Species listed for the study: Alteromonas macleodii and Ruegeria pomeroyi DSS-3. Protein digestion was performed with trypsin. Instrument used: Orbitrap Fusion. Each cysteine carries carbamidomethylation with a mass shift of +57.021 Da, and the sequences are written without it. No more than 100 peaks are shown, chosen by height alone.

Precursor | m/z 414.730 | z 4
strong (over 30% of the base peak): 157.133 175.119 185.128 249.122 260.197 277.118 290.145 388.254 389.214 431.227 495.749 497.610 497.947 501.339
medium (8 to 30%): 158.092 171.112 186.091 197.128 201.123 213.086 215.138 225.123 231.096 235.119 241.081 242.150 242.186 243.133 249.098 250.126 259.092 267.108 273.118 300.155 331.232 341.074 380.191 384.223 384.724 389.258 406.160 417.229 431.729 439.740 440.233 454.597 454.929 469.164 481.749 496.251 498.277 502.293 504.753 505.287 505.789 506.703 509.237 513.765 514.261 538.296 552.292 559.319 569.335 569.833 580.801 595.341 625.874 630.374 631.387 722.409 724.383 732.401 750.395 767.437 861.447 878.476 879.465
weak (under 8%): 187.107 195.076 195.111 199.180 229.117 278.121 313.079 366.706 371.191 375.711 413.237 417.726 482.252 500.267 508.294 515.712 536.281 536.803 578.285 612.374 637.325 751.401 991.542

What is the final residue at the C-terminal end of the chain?
The residue is lysine (K).

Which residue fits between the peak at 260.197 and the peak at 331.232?
A gap of 71.035 fits alanine (A), residue mass 71.037.

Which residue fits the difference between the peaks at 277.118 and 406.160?
Measured gap 129.042 versus residue mass 129.043: a match to glutamate (E).

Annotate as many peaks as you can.
242.150 int. IGA, 242.186 y(2)-18, 249.122 a(2), 250.126 a(2) iso1, 260.197 y(2), 277.118 b(2), 278.121 b(2) iso1, 300.155 int. EIG, 331.232 y(3), 371.191 int. EIGA, 375.711 y(7)-17(2+), 380.191 int. LEH, 384.223 y(7)(2+), 384.724 y(7)(2+) iso1, 388.254 y(4), 389.258 y(4) iso1, 406.160 b(3), 439.740 y(8)-18(2+), 440.233 y(8)-17(2+), 500.267 int. EELK, 501.339 y(5), 505.287 y(9)(2+), 505.789 y(9)(2+) iso1, 509.237 int. LEHE, 513.765 b(8)(2+), 569.335 y(10)(2+), 569.833 y(10)(2+) iso1, 578.285 b(9)(2+), 612.374 y(6)-18, 625.874 y(11)(2+), 630.374 y(6), 767.437 y(7), 878.476 y(8)-18

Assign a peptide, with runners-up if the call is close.
FEELKLEHEIGALK - firm